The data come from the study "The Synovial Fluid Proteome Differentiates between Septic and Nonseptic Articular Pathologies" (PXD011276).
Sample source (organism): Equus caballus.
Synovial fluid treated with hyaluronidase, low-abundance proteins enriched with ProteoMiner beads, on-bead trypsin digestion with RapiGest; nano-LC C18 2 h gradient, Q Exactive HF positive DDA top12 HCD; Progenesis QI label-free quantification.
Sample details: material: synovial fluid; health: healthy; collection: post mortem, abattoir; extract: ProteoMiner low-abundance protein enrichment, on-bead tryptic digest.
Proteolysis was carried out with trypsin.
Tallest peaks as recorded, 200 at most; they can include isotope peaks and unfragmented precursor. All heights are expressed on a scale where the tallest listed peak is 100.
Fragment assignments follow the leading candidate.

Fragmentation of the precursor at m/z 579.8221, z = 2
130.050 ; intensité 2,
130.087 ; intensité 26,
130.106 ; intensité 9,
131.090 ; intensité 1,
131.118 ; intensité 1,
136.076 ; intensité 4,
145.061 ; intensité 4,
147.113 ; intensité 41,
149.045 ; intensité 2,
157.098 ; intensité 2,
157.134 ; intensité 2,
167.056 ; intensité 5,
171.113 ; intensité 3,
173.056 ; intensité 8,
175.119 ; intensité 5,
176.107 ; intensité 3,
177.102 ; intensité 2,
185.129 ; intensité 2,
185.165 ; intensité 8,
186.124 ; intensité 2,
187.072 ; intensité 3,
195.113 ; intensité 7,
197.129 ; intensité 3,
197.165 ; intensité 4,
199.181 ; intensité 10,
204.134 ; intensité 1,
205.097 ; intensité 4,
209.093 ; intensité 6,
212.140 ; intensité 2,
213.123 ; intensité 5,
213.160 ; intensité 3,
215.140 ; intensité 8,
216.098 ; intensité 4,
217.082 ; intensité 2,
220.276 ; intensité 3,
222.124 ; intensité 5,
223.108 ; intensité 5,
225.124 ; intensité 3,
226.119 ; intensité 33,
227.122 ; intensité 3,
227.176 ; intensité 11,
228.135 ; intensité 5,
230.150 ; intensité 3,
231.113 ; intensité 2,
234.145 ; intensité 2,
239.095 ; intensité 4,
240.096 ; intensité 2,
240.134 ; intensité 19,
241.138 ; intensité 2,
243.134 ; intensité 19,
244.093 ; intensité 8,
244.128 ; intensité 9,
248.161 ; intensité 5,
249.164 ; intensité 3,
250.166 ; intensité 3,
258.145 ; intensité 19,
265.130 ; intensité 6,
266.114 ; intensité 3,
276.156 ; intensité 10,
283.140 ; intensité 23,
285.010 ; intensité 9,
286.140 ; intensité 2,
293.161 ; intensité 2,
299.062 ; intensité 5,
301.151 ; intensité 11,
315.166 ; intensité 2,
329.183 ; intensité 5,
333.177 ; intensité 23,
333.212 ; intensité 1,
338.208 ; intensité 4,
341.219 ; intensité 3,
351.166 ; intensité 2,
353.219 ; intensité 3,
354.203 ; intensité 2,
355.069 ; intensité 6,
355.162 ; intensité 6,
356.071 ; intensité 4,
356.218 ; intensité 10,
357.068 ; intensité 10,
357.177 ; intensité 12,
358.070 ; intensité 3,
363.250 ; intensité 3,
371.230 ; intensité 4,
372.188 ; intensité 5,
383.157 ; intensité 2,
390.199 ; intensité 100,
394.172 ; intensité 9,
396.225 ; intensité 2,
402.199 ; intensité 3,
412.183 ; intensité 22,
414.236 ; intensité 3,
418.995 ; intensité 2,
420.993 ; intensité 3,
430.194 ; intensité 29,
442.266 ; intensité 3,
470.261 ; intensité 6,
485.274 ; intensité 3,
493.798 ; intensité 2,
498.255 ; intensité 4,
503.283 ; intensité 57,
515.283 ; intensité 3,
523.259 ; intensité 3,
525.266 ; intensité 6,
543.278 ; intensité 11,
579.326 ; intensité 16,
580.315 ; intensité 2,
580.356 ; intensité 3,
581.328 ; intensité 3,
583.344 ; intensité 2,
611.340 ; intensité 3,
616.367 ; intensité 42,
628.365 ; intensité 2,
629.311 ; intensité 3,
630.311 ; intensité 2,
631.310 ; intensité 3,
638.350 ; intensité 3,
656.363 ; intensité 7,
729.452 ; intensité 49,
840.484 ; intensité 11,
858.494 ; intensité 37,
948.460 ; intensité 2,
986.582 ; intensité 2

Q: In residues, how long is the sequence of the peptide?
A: 11 residues long.

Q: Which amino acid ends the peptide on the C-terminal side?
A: K, lysine.

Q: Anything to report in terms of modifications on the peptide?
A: No, none to report.

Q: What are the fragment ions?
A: 147.113: y1, 276.156: y2, 333.177: y3, 390.199: y4, 503.283: y5, 616.367: y6, 729.452: y7, 858.494: y8, 986.582: y9, 493.798: y9^2+, 173.056: b2, 301.151: b3, 430.194: b4, 543.278: b5, 656.363: b6, 130.087: y1-17, 258.145: y2-18, 315.166: y3-18, 372.188: y4-18, 485.274: y5-18, 840.484: y8-18, 283.140: b3-18, 412.183: b4-18, 525.266: b5-18, 638.350: b6-18, 498.255: b10-17^2+, 145.061: a2, 402.199: a4, 515.283: a5, 628.365: a6, 171.113: int IG, 187.072: int GE, 199.181: int LL-28, 215.140: int EL-28, 225.124: int EL-18, 227.176: int LL, 228.135: int IGG, 243.134: int EL, 244.093: int GGE, 244.128: int DK, 338.208: int ELL-18, 341.219: int LIGG, 353.219: int KEL-18, 356.218: int ELL, 357.177: int IGGE, 371.230: int KEL, 131.090: y1-17 iso1

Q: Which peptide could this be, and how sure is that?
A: {"GDKELLIGGEK": "99%"}

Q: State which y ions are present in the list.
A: y1, y2, y3, y4, y5, y6, y7, y8 and y9.

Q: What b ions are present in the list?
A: b2, b3, b4, b5 and b6.